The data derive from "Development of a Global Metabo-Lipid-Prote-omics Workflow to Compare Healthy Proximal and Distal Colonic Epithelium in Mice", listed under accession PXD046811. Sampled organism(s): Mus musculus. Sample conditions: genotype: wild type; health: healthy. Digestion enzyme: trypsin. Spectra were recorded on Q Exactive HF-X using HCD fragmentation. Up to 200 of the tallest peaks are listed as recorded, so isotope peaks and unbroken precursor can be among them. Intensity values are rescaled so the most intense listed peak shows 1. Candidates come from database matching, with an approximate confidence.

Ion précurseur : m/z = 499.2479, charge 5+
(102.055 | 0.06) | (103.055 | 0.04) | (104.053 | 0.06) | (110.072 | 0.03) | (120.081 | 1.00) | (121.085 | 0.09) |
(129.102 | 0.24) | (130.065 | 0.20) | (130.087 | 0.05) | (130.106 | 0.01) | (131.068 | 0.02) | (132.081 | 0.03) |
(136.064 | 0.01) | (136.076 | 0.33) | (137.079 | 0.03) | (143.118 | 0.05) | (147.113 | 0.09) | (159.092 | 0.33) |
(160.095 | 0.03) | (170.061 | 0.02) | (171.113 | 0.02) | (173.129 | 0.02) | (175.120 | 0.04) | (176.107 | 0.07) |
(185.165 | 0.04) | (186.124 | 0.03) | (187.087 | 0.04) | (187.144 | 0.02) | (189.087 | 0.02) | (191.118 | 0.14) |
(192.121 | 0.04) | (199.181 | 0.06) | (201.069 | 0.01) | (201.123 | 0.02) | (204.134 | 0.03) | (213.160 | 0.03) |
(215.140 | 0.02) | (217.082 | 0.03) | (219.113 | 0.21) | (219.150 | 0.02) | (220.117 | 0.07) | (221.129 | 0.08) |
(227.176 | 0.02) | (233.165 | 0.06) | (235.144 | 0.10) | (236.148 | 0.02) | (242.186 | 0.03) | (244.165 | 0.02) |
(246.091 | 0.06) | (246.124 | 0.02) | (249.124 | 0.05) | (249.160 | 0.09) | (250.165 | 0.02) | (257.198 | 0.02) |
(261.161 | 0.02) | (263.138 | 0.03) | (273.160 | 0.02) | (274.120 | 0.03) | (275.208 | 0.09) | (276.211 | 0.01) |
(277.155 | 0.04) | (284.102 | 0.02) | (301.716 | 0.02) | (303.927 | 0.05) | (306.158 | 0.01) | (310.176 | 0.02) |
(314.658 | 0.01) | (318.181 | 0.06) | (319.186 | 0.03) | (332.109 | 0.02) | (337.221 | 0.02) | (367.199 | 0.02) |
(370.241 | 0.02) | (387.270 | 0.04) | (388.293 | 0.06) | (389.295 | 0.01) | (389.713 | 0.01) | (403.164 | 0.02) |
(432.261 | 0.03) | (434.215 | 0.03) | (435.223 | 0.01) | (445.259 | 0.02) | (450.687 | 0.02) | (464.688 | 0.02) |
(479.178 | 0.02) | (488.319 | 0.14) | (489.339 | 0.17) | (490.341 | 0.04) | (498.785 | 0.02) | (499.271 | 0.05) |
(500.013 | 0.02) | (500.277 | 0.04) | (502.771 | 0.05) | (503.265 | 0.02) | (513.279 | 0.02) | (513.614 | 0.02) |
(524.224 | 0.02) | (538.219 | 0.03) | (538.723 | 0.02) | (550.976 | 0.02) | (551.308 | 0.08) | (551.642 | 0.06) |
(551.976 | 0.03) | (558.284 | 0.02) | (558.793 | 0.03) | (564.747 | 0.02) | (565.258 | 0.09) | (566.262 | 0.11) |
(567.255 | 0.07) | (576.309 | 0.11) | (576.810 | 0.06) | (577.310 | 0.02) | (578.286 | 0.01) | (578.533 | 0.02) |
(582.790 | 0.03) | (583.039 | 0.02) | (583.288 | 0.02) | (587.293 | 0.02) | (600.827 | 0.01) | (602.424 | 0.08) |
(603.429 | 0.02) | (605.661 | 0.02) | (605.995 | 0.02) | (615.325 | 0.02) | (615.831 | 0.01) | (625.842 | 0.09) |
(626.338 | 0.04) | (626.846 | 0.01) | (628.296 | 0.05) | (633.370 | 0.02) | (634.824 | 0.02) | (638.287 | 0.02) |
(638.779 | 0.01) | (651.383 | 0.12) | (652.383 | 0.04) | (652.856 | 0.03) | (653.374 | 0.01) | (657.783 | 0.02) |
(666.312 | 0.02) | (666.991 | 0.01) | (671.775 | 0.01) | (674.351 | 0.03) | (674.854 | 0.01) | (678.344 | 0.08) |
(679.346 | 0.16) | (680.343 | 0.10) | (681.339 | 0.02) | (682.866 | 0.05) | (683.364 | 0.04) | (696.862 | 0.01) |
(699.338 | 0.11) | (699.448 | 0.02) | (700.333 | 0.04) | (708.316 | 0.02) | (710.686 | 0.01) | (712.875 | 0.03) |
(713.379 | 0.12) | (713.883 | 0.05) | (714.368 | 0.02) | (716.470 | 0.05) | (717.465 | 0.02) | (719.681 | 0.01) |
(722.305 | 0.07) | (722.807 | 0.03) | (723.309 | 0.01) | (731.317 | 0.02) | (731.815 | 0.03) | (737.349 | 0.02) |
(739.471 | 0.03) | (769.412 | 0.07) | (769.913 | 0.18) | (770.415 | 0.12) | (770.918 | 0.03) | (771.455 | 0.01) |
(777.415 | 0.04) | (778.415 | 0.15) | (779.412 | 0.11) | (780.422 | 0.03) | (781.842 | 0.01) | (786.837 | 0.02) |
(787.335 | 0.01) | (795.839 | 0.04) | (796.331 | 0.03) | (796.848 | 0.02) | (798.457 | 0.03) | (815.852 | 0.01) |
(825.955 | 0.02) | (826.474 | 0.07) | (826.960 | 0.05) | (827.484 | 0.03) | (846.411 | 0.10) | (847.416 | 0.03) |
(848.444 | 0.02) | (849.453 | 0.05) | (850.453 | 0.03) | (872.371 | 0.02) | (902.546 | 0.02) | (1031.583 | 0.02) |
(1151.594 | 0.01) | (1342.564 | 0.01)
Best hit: FTDDDKTDHLSWEWNLTIKK (prob. 0.99)
Formula: C113H166N28O36 | Theoretical neutral mass: 2491.2020 Da | Error: +0.5 ppm | Intensity explained: 31% | Bond coverage: 13 of 19 | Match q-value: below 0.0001 | Precursor neutral mass: 2491.203 Da | Order not fixed by the main ion series: F1-T2, D5-K6, T7-H9, S11-W12
Annotated peaks:
| m/z | ion |
|---|---|
| 102.06 | E immonium |
| 110.07 | H immonium |
| 120.08 | F immonium |
| 121.09 | F immonium isotope |
| 129.10 | y1-H2O |
| 130.09 | y1-NH3 |
| 130.11 | y1-H2O isotope |
| 147.11 | y1 |
| 159.09 | W immonium |
| 160.10 | W immonium isotope |
| 221.13 | a2 |
| 249.12 | b2 |
| 257.20 | y2-H2O |
| 275.21 | y2 |
| 276.21 | y2 isotope |
| 301.72 | y5^2+ |
| 332.11 | internal TDD |
| 388.29 | y3 |
| 389.30 | y3 isotope |
| 403.16 | internal SWE |
| 479.18 | b4 |
| 489.34 | y4 |
| 490.34 | y4 isotope |
| 538.22 | b9^2+ |
| 538.72 | b9^2+ isotope |
| 600.83 | y9-NH3^2+ |
| 602.42 | y5 |
| 603.43 | y5 isotope |
| 652.86 | y10^2+ |
| 716.47 | y6 |
| 722.31 | b6 |
| 723.31 | b6 isotope |
| 731.32 | b12^2+ |
| 731.82 | b12^2+ isotope |
| 769.41 | y12-NH3^2+ |
| 786.84 | b13-H2O^2+ |
| 787.34 | b13-H2O^2+ isotope |
| 795.84 | b13^2+ |
| 902.55 | y7 |
| 1031.58 | y8 |
Further peaks fit a co-eluting peptide: FAVLMQMR, charge 2, m/z 498.26; its peaks: y1 175.12, b2 219.11, y2 306.16, b3 318.18, y4 565.26, y5 678.34, y6 777.42, y7 848.44